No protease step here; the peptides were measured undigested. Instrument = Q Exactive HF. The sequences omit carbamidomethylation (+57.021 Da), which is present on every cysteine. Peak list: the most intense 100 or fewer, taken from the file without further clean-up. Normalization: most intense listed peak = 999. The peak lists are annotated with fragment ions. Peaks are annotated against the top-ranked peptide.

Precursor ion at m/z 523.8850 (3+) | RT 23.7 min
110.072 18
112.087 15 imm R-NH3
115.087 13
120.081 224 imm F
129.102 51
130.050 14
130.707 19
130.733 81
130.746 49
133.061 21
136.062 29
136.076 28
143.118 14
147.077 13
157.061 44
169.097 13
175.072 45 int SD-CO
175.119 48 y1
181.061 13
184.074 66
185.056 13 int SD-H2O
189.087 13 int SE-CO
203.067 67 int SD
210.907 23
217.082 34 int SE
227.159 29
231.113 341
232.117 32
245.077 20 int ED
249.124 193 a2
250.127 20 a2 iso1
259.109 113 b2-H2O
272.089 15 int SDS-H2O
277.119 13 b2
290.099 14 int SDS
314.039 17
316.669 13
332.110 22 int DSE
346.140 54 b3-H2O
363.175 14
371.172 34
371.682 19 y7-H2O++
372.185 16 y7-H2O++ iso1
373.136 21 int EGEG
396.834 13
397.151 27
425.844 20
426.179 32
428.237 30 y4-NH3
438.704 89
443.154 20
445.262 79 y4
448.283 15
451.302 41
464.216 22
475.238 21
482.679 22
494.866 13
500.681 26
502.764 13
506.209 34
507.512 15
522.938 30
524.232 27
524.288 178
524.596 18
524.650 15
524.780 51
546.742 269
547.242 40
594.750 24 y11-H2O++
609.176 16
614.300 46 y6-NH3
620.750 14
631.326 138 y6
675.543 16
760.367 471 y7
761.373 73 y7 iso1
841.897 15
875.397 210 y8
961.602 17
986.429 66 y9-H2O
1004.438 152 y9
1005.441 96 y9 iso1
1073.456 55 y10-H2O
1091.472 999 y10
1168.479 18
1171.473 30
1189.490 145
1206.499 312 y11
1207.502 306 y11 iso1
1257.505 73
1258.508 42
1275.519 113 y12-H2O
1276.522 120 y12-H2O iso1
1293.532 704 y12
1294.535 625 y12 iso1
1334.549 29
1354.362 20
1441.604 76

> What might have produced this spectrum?
1. EFSDSEDEGEGGRR, probability 99%

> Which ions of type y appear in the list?
y1, y4, y6, y7, y8, y9, y10, y11 and y12.